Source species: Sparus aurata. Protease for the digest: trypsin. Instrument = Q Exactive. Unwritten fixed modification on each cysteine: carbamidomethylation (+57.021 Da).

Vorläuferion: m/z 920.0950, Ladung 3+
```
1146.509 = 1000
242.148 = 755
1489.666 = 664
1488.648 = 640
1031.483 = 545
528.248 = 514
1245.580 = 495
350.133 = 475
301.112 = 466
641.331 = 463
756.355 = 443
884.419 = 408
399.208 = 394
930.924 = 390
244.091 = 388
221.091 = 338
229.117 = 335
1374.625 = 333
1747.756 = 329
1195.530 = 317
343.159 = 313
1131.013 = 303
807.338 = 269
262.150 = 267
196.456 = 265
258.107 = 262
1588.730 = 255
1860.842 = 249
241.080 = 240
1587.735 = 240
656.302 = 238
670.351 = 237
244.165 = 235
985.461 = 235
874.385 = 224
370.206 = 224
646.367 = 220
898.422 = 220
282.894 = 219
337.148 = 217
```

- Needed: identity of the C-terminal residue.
  That is arginine (R).

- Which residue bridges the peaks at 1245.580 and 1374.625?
  The gap comes to 129.045. The residue that fits is glutamate (E), residue mass 129.043.

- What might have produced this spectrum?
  {"AGLQEGDQVLCVNEVDFQDIEHSR": "high"}

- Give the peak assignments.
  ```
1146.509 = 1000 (y9)
242.148 = 755 (b3)
1489.666 = 664 (none)
1488.648 = 640 (y12)
1031.483 = 545 (y8)
528.248 = 514 (y4)
1245.580 = 495 (y10)
350.133 = 475 (none)
301.112 = 466 (internal-GDQ)
641.331 = 463 (y5)
756.355 = 443 (y6)
884.419 = 408 (y7)
399.208 = 394 (y3)
930.924 = 390 (y15^2)
244.091 = 388 (internal-DQ)
221.091 = 338 (none)
229.117 = 335 (internal-EV)
1374.625 = 333 (y11)
1747.756 = 329 (y14)
1195.530 = 317 (none)
343.159 = 313 (internal-DQV)
1131.013 = 303 (none)
807.338 = 269 (none)
262.150 = 267 (y2)
196.456 = 265 (none)
258.107 = 262 (internal-QE)
1588.730 = 255 (y13+i)
1860.842 = 249 (y15)
241.080 = 240 (none)
1587.735 = 240 (y13)
656.302 = 238 (none)
670.351 = 237 (none)
244.165 = 235 (none)
985.461 = 235 (none)
874.385 = 224 (y14^2)
370.206 = 224 (b4)
646.367 = 220 (none)
898.422 = 220 (b9)
282.894 = 219 (none)
337.148 = 217 (none)
```

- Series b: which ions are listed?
  b3, b4 and b9.

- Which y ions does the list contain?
  y2, y3, y4, y5, y6, y7, y8, y9, y10, y11, y12, y13, y14 and y15.

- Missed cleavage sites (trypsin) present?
  No.

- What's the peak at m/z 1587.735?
  For m/z 1587.735, the assignment is y13: the last 13 residues (VNEVDFQDIEHSR), charge 1+.